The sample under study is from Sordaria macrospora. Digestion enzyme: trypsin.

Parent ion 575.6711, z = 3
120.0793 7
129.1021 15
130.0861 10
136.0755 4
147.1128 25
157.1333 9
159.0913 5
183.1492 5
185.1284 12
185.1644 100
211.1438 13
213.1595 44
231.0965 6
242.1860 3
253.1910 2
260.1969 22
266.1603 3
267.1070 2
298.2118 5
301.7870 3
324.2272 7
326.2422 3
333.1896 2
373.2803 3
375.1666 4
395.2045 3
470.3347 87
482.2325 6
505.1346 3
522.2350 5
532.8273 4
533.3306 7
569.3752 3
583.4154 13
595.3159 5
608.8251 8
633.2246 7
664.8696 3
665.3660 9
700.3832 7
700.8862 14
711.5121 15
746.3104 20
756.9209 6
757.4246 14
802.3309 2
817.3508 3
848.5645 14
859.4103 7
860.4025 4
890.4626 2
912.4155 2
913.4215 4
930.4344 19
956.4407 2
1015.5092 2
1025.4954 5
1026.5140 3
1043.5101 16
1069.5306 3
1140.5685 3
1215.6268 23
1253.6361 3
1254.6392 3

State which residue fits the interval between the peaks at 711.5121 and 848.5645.
Between the peaks lies a gap of 137.0524, matching histidine (H), for which the residue mass is 137.0589.

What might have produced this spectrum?
LVIALC[+47.9847]SEHKIPLIK - 90%

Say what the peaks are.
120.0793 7 ?
129.1021 15 y1-H2O
130.0861 10 y1-NH3
136.0755 4 ?
147.1128 25 y1
157.1333 9 int(IA-CO)
159.0913 5 ?
183.1492 5 int(IP-CO)
185.1284 12 int(IA)
185.1644 100 a2
211.1438 13 int(IP)
213.1595 44 b2
231.0965 6 ?
242.1860 3 y2-H2O
253.1910 2 ?
260.1969 22 y2
266.1603 3 int(HK)
267.1070 2 int(EH)
298.2118 5 int(IAL)
301.7870 3 ?
324.2272 7 int(IPL)
326.2422 3 b3
333.1896 2 ?
373.2803 3 y3
375.1666 4 ?
395.2045 3 int(EHK)
470.3347 87 y4
482.2325 6 int(SEHK)
505.1346 3 int(C[+47.9847]SEH)
522.2350 5 ?
532.8273 4 y9++
533.3306 7 ?
569.3752 3 ?
583.4154 13 y5
595.3159 5 ?
608.8251 8 ?
633.2246 7 ?
664.8696 3 y11++
665.3660 9 ?
700.3832 7 y12++
700.8862 14 ?
711.5121 15 y6
746.3104 20 ?
756.9209 6 y13++
757.4246 14 ?
802.3309 2 ?
817.3508 3 ?
848.5645 14 y7
859.4103 7 b8-H2O
860.4025 4 ?
890.4626 2 ?
912.4155 2 ?
913.4215 4 ?
930.4344 19 ?
956.4407 2 ?
1015.5092 2 ?
1025.4954 5 ?
1026.5140 3 ?
1043.5101 16 ?
1069.5306 3 ?
1140.5685 3 ?
1215.6268 23 y10
1253.6361 3 ?
1254.6392 3 ?